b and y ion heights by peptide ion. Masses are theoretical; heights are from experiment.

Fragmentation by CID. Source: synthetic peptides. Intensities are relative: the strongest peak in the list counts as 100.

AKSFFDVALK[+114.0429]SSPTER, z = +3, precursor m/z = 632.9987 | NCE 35
200.139: 6 <b2+>
251.635: 2 <y4++>
287.171: 2 <b3+>
398.205: 2 <b7++>
405.209: 2 <y3+>
434.240: 3 <b4+>
459.736: 28 <y7++>
490.266: 2 <b9++>
502.262: 62 <y4+>
516.278: 42 <y8++>
551.796: 20 <y9++>
581.308: 7 <b5+>
589.294: 56 <y5+>
601.330: 25 <y10++>
611.335: 52 <b10++>
654.851: 12 <b11++>
658.844: 7 <y11++>
676.326: 100 <y6+>
696.335: 12 <b6+>
698.367: 27 <b12++>
732.378: 8 <y12++>
746.893: 1 <b13++>
795.404: 22 <b7+>
797.417: 2 <b14++>
805.912: 12 <y13++>
849.428: 55 <y14++>
861.938: 4 <b15++>
866.441: 26 <b8+>
918.464: 17 <y7+>
979.525: 28 <b9+>
1031.548: 5 <y8+>
1102.585: 3 <y9+>

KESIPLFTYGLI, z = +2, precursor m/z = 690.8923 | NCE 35
245.186: 2 <y2+>
258.145: 12 <b2+>
302.207: 2 <y3+>
334.703: 2 <b6++>
345.177: 1 <b3+>
458.261: 75 <b4+>
465.271: 6 <y4+>
555.314: 2 <b5+>
566.318: 19 <y5+>
568.803: 14 <b10++>
625.345: 35 <b11++>
668.398: 16 <b6+>
713.387: 8 <y6+>
815.466: 31 <b7+>
826.471: 2 <y7+>
916.514: 13 <b8+>
923.524: 100 <y8+>
1036.608: 2 <y9+>
1079.577: 11 <b9+>
1123.640: 1 <y10+>
1136.599: 13 <b10+>
1249.683: 7 <b11+>

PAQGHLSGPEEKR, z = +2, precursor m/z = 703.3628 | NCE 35
297.156: 6 <b3+>
303.214: 27 <y2+>
354.177: 4 <b4+>
432.257: 12 <y3+>
491.236: 25 <b5+>
526.778: 6 <y9++>
555.289: 6 <y10++>
561.299: 1 <y4+>
604.320: 53 <b6+>
616.307: 2 <b12++>
619.318: 23 <y11++>
654.836: 27 <y12++>
658.352: 17 <y5+>
691.352: 24 <b7+>
715.373: 45 <y6+>
748.374: 9 <b8+>
802.405: 100 <y7+>
915.489: 52 <y8+>
974.469: 10 <b10+>
1052.548: 21 <y9+>
1103.512: 31 <b11+>
1109.570: 25 <y10+>
1231.607: 20 <b12+>
1237.628: 3 <y11+>

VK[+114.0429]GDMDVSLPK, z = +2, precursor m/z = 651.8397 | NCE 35
244.166: 22 <y2+>
272.179: 3 <y5++>
329.692: 2 <y6++>
342.214: 15 <b2+>
357.250: 6 <y3+>
380.668: 2 <b6++>
399.235: 5 <b3+>
430.203: 2 <b7++>
444.282: 9 <y4+>
452.726: 2 <y8++>
473.719: 1 <b8++>
481.237: 3 <y9++>
514.262: 14 <b4+>
530.261: 7 <b9++>
543.350: 16 <y5+>
578.787: 9 <b10++>
602.306: 33 <y10++>
645.302: 3 <b5+>
658.377: 2 <y6+>
760.329: 11 <b6+>
789.417: 7 <y7+>
859.398: 10 <b7+>
904.444: 7 <y8+>
946.430: 5 <b8+>
961.466: 100 <y9+>
1059.514: 27 <b9+>
1156.567: 14 <b10+>

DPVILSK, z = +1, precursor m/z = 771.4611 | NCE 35
312.155: 8 <b3+>
347.229: 8 <y3+>
425.239: 14 <b4+>
460.313: 9 <y4+>
538.324: 19 <b5+>
559.381: 4 <y5+>
625.356: 9 <b6+>
656.434: 100 <y6+>